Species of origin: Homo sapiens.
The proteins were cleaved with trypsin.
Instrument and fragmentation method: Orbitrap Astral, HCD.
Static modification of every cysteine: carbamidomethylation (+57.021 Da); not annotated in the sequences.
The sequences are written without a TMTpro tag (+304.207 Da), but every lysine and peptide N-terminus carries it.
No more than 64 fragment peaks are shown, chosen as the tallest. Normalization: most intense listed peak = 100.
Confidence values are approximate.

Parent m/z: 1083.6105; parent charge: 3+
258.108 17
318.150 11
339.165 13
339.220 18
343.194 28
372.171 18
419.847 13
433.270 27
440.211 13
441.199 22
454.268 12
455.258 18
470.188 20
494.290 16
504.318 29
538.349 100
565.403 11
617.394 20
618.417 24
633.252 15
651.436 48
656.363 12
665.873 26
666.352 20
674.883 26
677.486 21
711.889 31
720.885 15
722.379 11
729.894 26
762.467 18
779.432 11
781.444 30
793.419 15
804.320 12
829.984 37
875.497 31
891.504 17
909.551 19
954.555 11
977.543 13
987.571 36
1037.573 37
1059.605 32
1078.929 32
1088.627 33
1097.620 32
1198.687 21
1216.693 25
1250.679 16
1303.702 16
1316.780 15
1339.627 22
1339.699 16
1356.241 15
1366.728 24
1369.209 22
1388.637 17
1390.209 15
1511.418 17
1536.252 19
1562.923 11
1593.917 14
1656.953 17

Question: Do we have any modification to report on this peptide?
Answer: No, nothing to report.

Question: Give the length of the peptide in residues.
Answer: 23 residues in total.

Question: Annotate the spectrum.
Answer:
mz,ion
538.35,y2 +SK
651.44,y3 +I
1037.57,y6 +EQE
1366.73,y9 +DTL
433.27,b1 +Q
504.32,b2 +A
617.39,b3 +L
987.57,b6 +QEL
1088.63,b7 +T
1216.69,b8 +Q
1656.95,b12
762.47,y4-H2O
891.50,y5-NH3
1198.69,b8-H2O

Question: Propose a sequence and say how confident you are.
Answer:
* QALQELTQNQVVLLDTLEQEISK [99%]

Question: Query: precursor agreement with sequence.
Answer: -2.0 ppm, based on a calculated m/z of 1083.6126.

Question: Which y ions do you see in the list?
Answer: y2, y3, y6 and y9.